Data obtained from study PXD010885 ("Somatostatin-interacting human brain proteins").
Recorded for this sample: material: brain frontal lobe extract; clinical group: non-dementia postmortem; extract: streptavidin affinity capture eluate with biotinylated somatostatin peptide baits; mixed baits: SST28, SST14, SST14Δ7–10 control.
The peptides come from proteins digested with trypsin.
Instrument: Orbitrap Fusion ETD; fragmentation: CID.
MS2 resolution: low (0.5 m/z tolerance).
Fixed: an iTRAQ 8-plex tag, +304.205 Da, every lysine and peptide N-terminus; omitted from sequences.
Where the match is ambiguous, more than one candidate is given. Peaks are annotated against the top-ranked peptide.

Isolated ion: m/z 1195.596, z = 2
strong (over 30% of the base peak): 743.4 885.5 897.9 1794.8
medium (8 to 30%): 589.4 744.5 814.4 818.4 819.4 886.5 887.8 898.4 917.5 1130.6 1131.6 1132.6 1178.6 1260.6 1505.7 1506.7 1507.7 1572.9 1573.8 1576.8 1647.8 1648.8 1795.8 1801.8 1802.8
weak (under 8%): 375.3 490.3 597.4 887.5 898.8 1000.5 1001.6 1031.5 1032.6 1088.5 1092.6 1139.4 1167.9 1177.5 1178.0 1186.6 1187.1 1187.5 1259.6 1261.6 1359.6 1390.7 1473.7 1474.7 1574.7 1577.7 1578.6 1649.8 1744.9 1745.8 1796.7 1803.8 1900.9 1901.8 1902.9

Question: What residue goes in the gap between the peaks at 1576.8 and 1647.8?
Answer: The gap equals 71.0 and corresponds to alanine (A), which has a residue mass of 71.0.

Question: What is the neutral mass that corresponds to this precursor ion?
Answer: That works out to 2389.177 Da: (m/z − 1.00728) × 2.

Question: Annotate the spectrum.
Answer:
| m/z | ion |
|---|---|
| 375.3 | y3+ |
| 589.4 | y5+ or b3+ |
| 743.4 | y7+ |
| 744.5 | y7+ M+1 |
| 814.4 | y8+ |
| 818.4 | b6+ |
| 819.4 | b6+ M+1 |
| 885.5 | y9+ |
| 886.5 | y9+ M+1 |
| 917.5 | b7+ |
| 1000.5 | y10+ |
| 1001.6 | y10+ M+1 |
| 1031.5 | b8+ |
| 1130.6 | b9+ |
| 1131.6 | y11+ |
| 1132.6 | y11+ M+1 |
| 1186.6 | precursor-H2O++ |
| 1259.6 | b10+ |
| 1260.6 | y12+ |
| 1261.6 | y12+ M+1 |
| 1359.6 | y13+ |
| 1390.7 | b11+ |
| 1473.7 | y14+ |
| 1505.7 | b12+ |
| 1506.7 | b12+ M+1 |
| 1572.9 | y15+ |
| 1573.8 | y15+ M+1 |
| 1576.8 | b13+ |
| 1577.7 | b13+ M+1 |
| 1647.8 | b14+ |
| 1648.8 | b14+ M+1 |
| 1801.8 | y18+ or b16+ |

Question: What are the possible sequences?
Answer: GQVGGDVNVEMDAAPGVDLSR (high)

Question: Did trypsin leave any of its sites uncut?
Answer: No site was missed.

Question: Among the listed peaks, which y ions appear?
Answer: y3, y7, y8, y9, y10, y11, y12, y13, y14 and y15.